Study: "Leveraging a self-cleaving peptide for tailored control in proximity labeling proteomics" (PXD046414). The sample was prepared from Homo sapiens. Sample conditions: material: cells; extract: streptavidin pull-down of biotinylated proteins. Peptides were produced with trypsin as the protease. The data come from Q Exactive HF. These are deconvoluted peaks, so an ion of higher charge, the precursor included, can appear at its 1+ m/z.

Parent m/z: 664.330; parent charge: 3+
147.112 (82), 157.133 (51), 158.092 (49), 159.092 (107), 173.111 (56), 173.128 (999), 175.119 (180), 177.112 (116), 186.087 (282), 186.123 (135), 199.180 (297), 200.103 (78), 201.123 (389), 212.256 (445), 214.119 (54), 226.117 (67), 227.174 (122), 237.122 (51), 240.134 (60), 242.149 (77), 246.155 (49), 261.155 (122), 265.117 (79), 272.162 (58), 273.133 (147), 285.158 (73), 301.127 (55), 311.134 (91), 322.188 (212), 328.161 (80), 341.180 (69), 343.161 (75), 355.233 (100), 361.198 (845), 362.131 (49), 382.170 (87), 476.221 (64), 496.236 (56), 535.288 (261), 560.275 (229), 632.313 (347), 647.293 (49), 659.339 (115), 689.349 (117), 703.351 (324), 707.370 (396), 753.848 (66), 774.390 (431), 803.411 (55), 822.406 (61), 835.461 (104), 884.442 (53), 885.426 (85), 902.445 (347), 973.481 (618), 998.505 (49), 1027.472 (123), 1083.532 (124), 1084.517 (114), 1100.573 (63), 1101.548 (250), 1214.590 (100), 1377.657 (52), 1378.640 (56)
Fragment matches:
147.112	y1 +K
261.155	y2 +N
707.370	y6
835.461	y7 +K
1214.590	y10 +DTY
1377.657	y11 +Y
689.349	y11++
753.848	y12++ +E
201.123	b2 +SL
272.162	b3 +A
173.128	a2
343.161	internal NVE
Candidate: SLANVEYDTYKPTFTNK
Match confidence: 99%
PTMs: none
Elemental formula: C90H135N21O30
Monoisotopic mass: 1989.9684 Da
Backbone bonds with an ion: 9 of 16
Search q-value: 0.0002
Protein match: MORC family CW-type zinc finger protein 4 (MORC4, Q8TE76)
Taxon: Homo sapiens
Order not shown by the fragments: S1-L2, N4-V5, D8-Y10, P12-T15